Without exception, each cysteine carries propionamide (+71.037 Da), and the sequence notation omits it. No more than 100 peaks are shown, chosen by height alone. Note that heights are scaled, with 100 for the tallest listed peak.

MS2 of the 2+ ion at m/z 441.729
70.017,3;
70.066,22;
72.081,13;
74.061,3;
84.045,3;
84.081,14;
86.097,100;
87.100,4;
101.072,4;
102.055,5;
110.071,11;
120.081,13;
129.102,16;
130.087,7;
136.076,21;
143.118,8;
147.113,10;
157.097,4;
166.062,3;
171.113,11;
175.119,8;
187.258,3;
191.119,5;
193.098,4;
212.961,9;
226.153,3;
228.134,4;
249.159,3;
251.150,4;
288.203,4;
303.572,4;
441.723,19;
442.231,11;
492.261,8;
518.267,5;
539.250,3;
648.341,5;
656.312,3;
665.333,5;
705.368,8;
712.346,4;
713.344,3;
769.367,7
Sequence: LGGYGM[+15.9949]LR, 99%
Modified residues: oxidation on M6 | Molecular formula: C38H63N11O11S | Matched intensity: 47% | Backbone bonds with an ion: 6 of 7 | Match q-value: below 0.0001 | Measured neutral mass: 881.443 Da
Fragment annotation:
- y1, 175.119
- y2, 288.203
- y4, 492.261
- y6, 712.346
- y7, 769.367
- b2, 171.113
- b3, 228.134
- y7-CH4SO, 705.368
- a2, 143.118
- immonium L/I, 86.097
- immonium Y, 136.076
- immonium L/I M+1, 87.100
- y6 M+1, 713.344

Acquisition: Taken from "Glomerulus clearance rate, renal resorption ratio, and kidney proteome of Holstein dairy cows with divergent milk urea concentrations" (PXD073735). The sample was prepared from Bos taurus. Recorded for this sample: strain: German Holstein; material: kidney cortex and medulla; medium: total mixed ration, 15% crude protein. Digested with trypsin. Instrument for these spectra: Q Exactive HF.